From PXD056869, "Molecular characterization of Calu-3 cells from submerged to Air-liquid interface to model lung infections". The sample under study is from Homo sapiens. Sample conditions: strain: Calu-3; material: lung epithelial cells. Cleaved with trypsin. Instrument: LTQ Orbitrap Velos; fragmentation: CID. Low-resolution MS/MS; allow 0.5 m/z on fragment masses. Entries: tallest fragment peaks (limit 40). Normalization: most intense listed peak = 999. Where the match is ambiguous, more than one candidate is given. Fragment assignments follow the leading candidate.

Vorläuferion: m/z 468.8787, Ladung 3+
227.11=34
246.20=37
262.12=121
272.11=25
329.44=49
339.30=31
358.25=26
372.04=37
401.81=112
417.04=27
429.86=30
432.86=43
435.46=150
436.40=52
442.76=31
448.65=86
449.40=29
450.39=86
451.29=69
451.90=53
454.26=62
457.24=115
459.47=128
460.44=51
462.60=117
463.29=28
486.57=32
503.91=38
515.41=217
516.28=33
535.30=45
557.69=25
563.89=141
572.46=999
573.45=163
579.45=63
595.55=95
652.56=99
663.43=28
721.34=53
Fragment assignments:
y4 535.30
y5 663.43
y9^2+ 515.41
y10^2+ 572.46
y11^2+ 652.56
b2 262.12
y11^3+ or b8^2+ 435.46
Sequence: TC[+57.0215]NGATHQVTC[+57.0215]R (99%)
Mods: carbamidomethylation on C2 and carbamidomethylation on C11; Molecular formula: C53H89N21O20S2; Monoisotopic mass: 1403.6034 Da; Bond coverage: 5 of 11; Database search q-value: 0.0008; Organism: Homo sapiens; Observed mass: 1403.614 Da